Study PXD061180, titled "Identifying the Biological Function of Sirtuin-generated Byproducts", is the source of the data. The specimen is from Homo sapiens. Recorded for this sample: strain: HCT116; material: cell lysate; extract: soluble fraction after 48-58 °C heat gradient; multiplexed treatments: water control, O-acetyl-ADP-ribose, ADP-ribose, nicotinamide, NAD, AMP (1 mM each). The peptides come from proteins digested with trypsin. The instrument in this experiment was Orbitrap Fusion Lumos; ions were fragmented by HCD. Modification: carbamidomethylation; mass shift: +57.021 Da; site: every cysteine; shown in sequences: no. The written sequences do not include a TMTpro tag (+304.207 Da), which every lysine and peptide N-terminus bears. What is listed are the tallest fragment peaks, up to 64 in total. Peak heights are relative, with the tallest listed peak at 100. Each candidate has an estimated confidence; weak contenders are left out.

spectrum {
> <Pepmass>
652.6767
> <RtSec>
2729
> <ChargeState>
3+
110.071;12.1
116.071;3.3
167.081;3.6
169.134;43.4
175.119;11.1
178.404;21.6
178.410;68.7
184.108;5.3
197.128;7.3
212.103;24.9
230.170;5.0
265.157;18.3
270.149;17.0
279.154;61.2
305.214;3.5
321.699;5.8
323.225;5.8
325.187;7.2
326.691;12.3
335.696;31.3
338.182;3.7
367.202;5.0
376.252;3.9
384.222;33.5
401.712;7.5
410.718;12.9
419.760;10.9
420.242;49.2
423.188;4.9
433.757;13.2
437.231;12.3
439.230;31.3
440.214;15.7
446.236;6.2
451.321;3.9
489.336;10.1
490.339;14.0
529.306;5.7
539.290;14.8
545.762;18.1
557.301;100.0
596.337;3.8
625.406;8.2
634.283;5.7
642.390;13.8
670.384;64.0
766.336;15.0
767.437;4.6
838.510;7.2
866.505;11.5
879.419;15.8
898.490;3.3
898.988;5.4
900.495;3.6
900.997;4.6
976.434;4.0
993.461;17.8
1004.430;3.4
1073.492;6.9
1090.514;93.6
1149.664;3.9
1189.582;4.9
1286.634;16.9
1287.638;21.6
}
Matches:
* N(deam)HLPVPNLDPDTYR (0.99)
Modifications: deamidation on N1
Formula: C81[13C]7H135N21[15N]2O27
Precursor error: +0.5 ppm
Matched intensity: 76%
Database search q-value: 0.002
Protein match: Sulfite oxidase, mitochondrial (SUOX, P51687)
Position in protein: 218-231
Taxon: Homo sapiens
Peaks accounted for: 110.071 immonium H, 169.134 PV-CO internal, 175.119 y1, 184.108 PN-CO internal, 197.128 PV internal, 212.103 PN internal, 270.149 b2-H2O++, 279.154 b2++, 305.214 tag ion, 325.187 PNL internal, 326.691 b3-H2O++, 335.696 b3++, 338.182 y2, 384.222 b4++, 420.242 b1, 433.757 b5++, 439.230 y3, 440.214 y7++, 529.306 a2, 539.290 b2-H2O, 545.762 y9++, 557.301 b2, 634.283 y5-NH3, 642.390 a3, 670.384 b3, 766.336 y6, 767.437 b4, 838.510 a5, 866.505 b5, 879.419 y7, 976.434 y8-NH3, 993.461 y8, 1073.492 y9-NH3, 1090.514 y9, 1189.582 y10, 1286.634 y11, 1287.638 y11 isotope